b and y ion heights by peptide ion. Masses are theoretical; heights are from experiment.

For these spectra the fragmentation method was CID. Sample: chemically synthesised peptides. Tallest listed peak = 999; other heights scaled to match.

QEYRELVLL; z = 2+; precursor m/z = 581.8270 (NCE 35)
245.186 370 y2
258.108 20 b2
344.254 40 y3
410.203 50 b6^2+
453.276 20 y7^2+
459.738 529 b7^2+
516.280 999 b8^2+
517.798 20 y8^2+
742.482 10 y6
819.400 100 b6
905.545 50 y7
918.468 719 b7
1031.552 50 b8

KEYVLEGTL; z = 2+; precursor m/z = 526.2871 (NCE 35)
233.150 125 y2
258.145 187 b2
260.642 250 b4^2+
290.171 375 y3
381.705 125 b6^2+
410.216 125 b7^2+
419.214 749 y4
421.208 312 b3
460.740 749 b8^2+
520.277 999 b4
532.298 125 y5
631.366 187 y6
633.361 874 b5
762.403 874 b6
794.429 125 y7
819.425 187 b7
920.472 812 b8

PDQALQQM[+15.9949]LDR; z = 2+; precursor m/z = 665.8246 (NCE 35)
213.087 98 b2
290.146 127 y2
341.146 366 b3
403.230 183 y3
412.183 310 b4
460.237 28 y7^2+
525.267 310 b5
550.265 506 y4
559.785 197 y9^2+
617.298 56 y10^2+
653.325 267 b6
678.324 506 y5
781.384 113 b7
806.383 999 y6
919.467 661 y7
928.419 70 b8
990.504 478 y8
1041.503 84 b9
1118.562 127 y9
1156.530 197 b10
1233.589 56 y10

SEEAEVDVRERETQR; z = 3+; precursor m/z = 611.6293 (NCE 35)
217.082 80 b2
303.178 10 y2
345.188 80 y5^2+
346.124 50 b3
404.225 50 y3
409.709 20 y6^2+
417.162 30 b4
487.760 20 y7^2+
508.238 20 b9^2+
537.294 999 y8^2+
546.204 40 b5
572.759 20 b10^2+
594.808 190 y9^2+
644.342 110 y10^2+
645.273 50 b6
650.810 30 b11^2+
689.369 20 y5
708.863 90 y11^2+
715.331 70 b12^2+
744.382 140 y12^2+
760.300 60 b7
765.855 10 b13^2+
808.903 260 y13^2+
829.884 110 b14^2+
873.424 20 y14^2+
1015.469 10 b9
1144.512 40 b10

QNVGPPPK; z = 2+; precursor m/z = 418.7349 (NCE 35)
147.113 70 y1
219.639 40 y4^2+
243.109 130 b2
244.166 180 y2
248.150 40 y5^2+
297.684 140 y6^2+
341.218 400 y3
342.177 170 b3
354.706 70 y7^2+
399.199 180 b4
438.271 549 y4
495.293 999 y5
496.251 270 b5
593.304 50 b6
594.361 270 y6
690.357 20 b7
708.404 50 y7

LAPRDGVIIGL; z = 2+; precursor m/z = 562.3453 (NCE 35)
185.128 30 b2
189.123 100 y2
302.207 210 y3
355.203 10 b7^2+
411.745 230 b8^2+
415.292 80 y4
438.282 20 b4
468.287 519 b9^2+
470.285 999 y9^2+
496.798 440 b10^2+
505.803 40 y10^2+
553.309 180 b5
610.331 10 b6
709.399 190 b7
822.483 729 b8
935.567 240 b9
939.562 170 y9
992.589 60 b10

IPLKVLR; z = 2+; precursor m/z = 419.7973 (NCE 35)
175.119 30 y1
211.144 70 b2
288.203 40 y2
314.729 60 y5^2+
324.228 30 b3
363.255 999 y6^2+
387.271 150 y3
452.323 20 b4
515.366 160 y4
551.392 10 b5
628.450 190 y5
664.476 20 b6
725.503 50 y6

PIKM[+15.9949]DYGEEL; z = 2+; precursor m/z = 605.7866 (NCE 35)
211.144 50 b2
261.145 40 y2
339.239 50 b3
382.686 30 b6^2+
411.197 10 b7^2+
447.209 10 y4
475.718 40 b8^2+
486.274 20 b4
500.718 30 y8^2+
540.239 999 b9^2+
557.260 110 y9^2+
764.365 230 b6
821.386 40 b7
872.334 20 y7
950.429 300 b8
1000.429 320 y8
1079.471 50 b9
1113.513 50 y9

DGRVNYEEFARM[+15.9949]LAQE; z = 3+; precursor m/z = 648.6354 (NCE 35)
276.119 60 y2
347.156 50 y3
482.212 20 b8^2+
491.245 10 y8^2+
542.268 10 b5
555.766 30 y9^2+
591.265 50 b10^2+
607.276 10 y5
620.287 30 y10^2+
669.315 40 b11^2+
742.833 100 b12^2+
763.377 20 y6
799.375 619 b13^2+
834.894 999 b14^2+
898.923 779 b15^2+
963.417 10 b8

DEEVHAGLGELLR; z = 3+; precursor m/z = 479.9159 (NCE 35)
175.119 30 y1
201.147 20 y3^2+
245.077 280 b2
288.203 110 y2
294.179 100 y5^2+
350.721 50 y6^2+
369.656 30 b7^2+
374.119 70 b3
401.287 240 y3
414.751 30 y8^2+
426.198 170 b8^2+
454.709 100 b9^2+
483.280 10 y9^2+
519.230 60 b10^2+
530.330 110 y4
532.814 400 y10^2+
575.772 50 b11^2+
587.351 360 y5
597.336 999 y11^2+
610.247 30 b5
632.314 20 b12^2+
661.857 40 y12^2+
700.435 20 y6
738.305 50 b7
757.457 40 y7
828.494 30 y8
851.389 70 b8
908.411 10 b9
1037.453 10 b10

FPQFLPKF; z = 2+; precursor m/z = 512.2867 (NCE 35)
166.086 170 y1
245.128 70 b2
252.663 70 y4^2+
294.181 50 y2
373.187 100 b3
390.226 80 y6^2+
391.234 460 y3
429.747 210 b7^2+
438.753 999 y7^2+
504.318 440 y4
520.255 30 b4
633.340 410 b5
651.386 150 y5
730.392 90 b6
779.445 190 y6
858.487 240 b7
876.498 50 y7

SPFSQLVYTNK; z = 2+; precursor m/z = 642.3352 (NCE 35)
185.092 11 b2
261.156 85 y2
332.160 159 b3
362.203 340 y3
419.193 74 b4
433.243 11 y7^2+
476.759 32 y8^2+
525.267 999 y4
547.251 159 b5
550.293 319 y9^2+
598.819 181 y10^2+
624.335 850 y5
660.335 191 b6
737.419 425 y6
759.404 468 b7
865.478 255 y7
922.467 234 b8
952.510 457 y8
1023.515 85 b9
1099.578 244 y9
1137.557 74 b10